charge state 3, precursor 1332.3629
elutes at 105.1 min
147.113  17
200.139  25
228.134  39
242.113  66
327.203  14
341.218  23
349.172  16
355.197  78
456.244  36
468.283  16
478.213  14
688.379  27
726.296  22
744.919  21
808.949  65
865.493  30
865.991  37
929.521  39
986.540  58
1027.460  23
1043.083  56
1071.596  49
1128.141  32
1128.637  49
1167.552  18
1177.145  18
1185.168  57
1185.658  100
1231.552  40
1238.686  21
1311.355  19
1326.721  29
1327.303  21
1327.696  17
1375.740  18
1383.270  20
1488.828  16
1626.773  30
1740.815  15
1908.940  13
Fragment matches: 147.11 y1, 349.17 y3, 478.21 y4, 726.30 y6, 1027.46 y9, 1231.55 y11, 1626.77 y15, 1740.82 y16, 242.11 b2, 355.20 b3, 468.28 b4, 1238.69 b10, 1375.74 b11, 688.38 b11^2, 1488.83 b12, 744.92 b12^2, 808.95 b13^2, 865.49 b14^2, 929.52 b15^2, 986.54 b16^2, 1043.08 b17^2, 1071.60 b18^2, 1128.14 b19^2, 1185.17 b20^2, 1167.55 y11-CH4SO, 327.20 a3, 200.14 int(NL-CO), 228.13 int(NL), 865.99 b14^2+i, 1128.64 b19^2+i
Rank 1: [+42.0106]-AQILPIRFQEHLQLQNLGINPANIGFSTLTM[+15.9949]ESDK - very strong, 99%
Chemical formula: C177H284N48O55S; Theoretical neutral mass: 3994.0622 Da; Explained intensity: 77%; Bonds covered: 20 of 34; Precursor neutral mass: 3994.067 Da

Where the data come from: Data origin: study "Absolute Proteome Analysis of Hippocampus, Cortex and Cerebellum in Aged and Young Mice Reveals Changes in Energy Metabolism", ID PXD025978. The analysed material came from Mus musculus. Sample details: strain: C57BL/10J; extract: SDS lysate, MED FASP LysC and trypsin digest. Digestion enzyme: trypsin. MS2 spectra: HCD, acquired on Q Exactive HF.